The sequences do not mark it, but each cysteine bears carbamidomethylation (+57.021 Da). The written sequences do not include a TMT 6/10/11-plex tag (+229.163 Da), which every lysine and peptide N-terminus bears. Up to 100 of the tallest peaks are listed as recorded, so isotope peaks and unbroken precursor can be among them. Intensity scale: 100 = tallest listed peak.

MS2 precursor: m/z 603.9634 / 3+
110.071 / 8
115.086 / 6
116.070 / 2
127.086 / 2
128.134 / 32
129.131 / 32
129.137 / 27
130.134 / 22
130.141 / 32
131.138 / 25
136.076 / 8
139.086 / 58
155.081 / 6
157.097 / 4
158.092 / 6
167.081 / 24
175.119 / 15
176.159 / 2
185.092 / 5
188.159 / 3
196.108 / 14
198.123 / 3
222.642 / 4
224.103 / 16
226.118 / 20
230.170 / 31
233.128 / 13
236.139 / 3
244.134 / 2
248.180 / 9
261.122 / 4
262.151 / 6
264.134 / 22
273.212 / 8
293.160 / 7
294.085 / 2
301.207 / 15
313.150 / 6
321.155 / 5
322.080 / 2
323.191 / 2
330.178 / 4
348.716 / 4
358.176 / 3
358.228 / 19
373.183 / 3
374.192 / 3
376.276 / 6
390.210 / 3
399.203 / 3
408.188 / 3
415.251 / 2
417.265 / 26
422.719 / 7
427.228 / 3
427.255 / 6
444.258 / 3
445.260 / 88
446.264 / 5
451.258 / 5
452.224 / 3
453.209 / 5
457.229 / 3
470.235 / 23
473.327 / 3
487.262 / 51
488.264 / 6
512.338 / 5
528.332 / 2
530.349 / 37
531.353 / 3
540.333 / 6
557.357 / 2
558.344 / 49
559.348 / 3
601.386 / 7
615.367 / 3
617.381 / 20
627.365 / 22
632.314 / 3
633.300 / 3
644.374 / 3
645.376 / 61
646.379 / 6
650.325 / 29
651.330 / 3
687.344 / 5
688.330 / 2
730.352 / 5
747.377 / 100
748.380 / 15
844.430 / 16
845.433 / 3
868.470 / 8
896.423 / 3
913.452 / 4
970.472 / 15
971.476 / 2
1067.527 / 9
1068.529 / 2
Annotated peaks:
- PG-CO internal, 127.086
- reporter, 128.134
- reporter, 129.131
- reporter, 129.137
- reporter, 130.134
- reporter, 130.141
- reporter, 131.138
- imm(Y), 136.076
- PG internal, 155.081
- SP-CO internal, 157.097
- y1-NH3, 158.092
- SP-H2O internal, 167.081
- y1, 175.119
- SP internal, 185.092
- PQ-CO internal, 198.123
- PQ internal, 226.118
- intact tag, 230.170
- PY-CO internal, 233.128
- y4^2, 244.134
- PY internal, 261.122
- y2, 262.151
- a1, 273.212
- b1, 301.207
- PQS internal, 313.150
- PGS[+79.9663] internal, 322.080
- PPY internal, 358.176
- b2, 358.228
- y3-NH3, 373.183
- y6^2, 374.192
- y3, 390.210
- a3, 417.265
- y7^2, 422.719
- b3, 445.260
- b3 M+1, 446.264
- y8-H3PO4^2, 457.229
- y4-NH3, 470.235
- y4, 487.262
- y4 M+1, 488.264
- a4, 530.349
- a4 M+1, 531.353
- b4-H2O, 540.333
- b4, 558.344
- b4 M+1, 559.348
- a5, 617.381
- b5-H2O, 627.365
- y5-H2O, 632.314
- y5-NH3, 633.300
- b5, 645.376
- b5 M+1, 646.379
- y5, 650.325
- y5 M+1, 651.330
- y6-NH3, 730.352
- y6, 747.377
- y6 M+1, 748.380
- y7, 844.430
- y7 M+1, 845.433
- b8-H3PO4, 868.470
- y8-H3PO4, 913.452
- y9-H3PO4, 970.472
- y9-H3PO4 M+1, 971.476
- y10-H3PO4, 1067.527
- y10-H3PO4 M+1, 1068.529
Top hit: AGSISPGS[+79.9663]PPYPQSR
Assignment confidence: very high, 99%
Modifications: phosphorylation on S8 | Molecular formula: C73[13C]4H122N20[15N]O27P | Intensity explained: 80% | Backbone bonds with an ion: 12 of 14 | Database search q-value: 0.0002 | Source protein: Tensin-2 (TNS2, Q63HR2) | Residues: 828-842 | Taxon: Homo sapiens | Neutral mass: 1808.868 Da | Order taken from the database: P6-S8

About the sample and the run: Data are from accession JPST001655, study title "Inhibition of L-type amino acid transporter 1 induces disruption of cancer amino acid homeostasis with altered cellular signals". Organism of origin: Homo sapiens. Phosphoproteomics of three human biliary tract cancer cell lines treated briefly with the LAT1 inhibitor JPH203 versus untreated controls. Cells were treated for 15 or 30 minutes to find immediate phosphorylation signaling changes. Conditions of this sample: material: biliary tract cancer cells; strain: KKU-100; time: 30 min; extract: Fe(III)-IMAC phosphopeptide enrichment. Cleavage enzyme: trypsin. Note that the instrument was Q Exactive.